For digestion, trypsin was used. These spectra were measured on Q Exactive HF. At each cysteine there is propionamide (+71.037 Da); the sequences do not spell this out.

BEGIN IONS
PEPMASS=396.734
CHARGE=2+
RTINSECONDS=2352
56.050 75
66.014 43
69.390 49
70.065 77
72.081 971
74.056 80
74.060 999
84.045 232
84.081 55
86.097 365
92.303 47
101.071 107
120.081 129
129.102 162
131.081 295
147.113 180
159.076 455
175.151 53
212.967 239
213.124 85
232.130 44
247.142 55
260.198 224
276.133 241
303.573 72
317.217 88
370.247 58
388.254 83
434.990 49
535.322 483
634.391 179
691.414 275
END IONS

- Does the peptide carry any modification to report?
  No, none to report.

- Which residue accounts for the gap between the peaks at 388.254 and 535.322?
  The observed gap, 147.068, agrees with the residue mass of phenylalanine (F), 147.068.

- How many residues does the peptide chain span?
  7 amino acid residues.

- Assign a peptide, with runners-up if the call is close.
  TGVFQLK
How sure: very high

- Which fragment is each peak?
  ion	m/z
a1	74.060
imm V	72.081
y4	535.322
b2	159.076
imm L/I	86.097
a2	131.081
y6	691.414
FQ internal	276.133
imm Q-NH3	84.045
y2	260.198
y1	147.113
y5	634.391
y1-H2O	129.102
imm F	120.081
imm Q	101.071
y3	388.254
y3-H2O	370.247
VF internal	247.142
imm K-NH3	84.081

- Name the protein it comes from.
  Leucine-rich repeat-containing protein 57 (LRRC57, A0AAF6DM03), residues 60 to 66 (other genes whose proteins hold it: 1).